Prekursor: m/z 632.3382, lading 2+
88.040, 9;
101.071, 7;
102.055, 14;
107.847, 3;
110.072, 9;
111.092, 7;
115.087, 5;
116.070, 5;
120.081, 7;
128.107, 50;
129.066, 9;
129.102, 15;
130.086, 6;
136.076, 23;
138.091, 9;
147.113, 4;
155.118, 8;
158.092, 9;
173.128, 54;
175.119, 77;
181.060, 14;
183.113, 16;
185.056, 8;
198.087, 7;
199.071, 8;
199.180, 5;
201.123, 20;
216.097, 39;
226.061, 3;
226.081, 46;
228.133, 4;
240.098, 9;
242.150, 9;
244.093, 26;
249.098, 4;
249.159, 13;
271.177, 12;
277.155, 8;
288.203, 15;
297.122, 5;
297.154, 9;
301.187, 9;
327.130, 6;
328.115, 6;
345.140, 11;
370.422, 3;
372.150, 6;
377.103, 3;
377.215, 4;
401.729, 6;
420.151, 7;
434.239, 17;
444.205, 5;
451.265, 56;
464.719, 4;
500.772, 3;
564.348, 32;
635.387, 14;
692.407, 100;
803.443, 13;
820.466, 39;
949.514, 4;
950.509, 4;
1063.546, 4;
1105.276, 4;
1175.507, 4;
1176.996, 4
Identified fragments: 692.41 (y6) | 175.12 (y1) | 451.27 (y3) | 173.13 (a2) | 226.08 (int NE-H2O) | 216.10 (int TN) | 820.47 (y7) | 564.35 (y4) | 244.09 (int NE) | 136.08 (imm. Y) | 201.12 (b2) | 434.24 (y3-NH3) | 183.11 (b2-H2O) | 288.20 (y2) | 102.06 (imm. E) | 635.39 (y5) | 803.44 (y7-NH3) | 249.16 (int IY-CO) | 271.18 (y2-NH3) | 345.14 (int TNE) | 158.09 (y1-NH3) | 129.07 (int GA) | 297.15 (b3-H2O) | 242.15 (int GAI) | 277.16 (int IY) | 101.07 (imm. Q) | 198.09 (int TN-H2O) | 372.15 (int NEQ) | 327.13 (int TNE-H2O) | 444.21 (b4) | 950.51 (y8 13C) | 1063.55 (y9) | 949.51 (y8)
Candidate: VTNEQGAIYIR
Reliability: 99%
Modified residues: none | Precursor error: -0.0 ppm | Intensity explained: 74% | Backbone bonds with an ion: 9 of 10 | Protein match: UDP-N-acetylglucosamine 1-carboxyvinyltransferase (murA, A0A0B6AHJ7) | Taxon: Priestia megaterium | Stretches of unproven order: V1-T2

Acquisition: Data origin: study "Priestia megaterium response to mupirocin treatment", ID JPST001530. The sample material stems from Priestia megaterium NBRC 15308 = ATCC 14581. Conditions of this sample: strain: NBRC 15308 (ATCC 14581). Protease for the digest: trypsin. These spectra were measured on Q Exactive.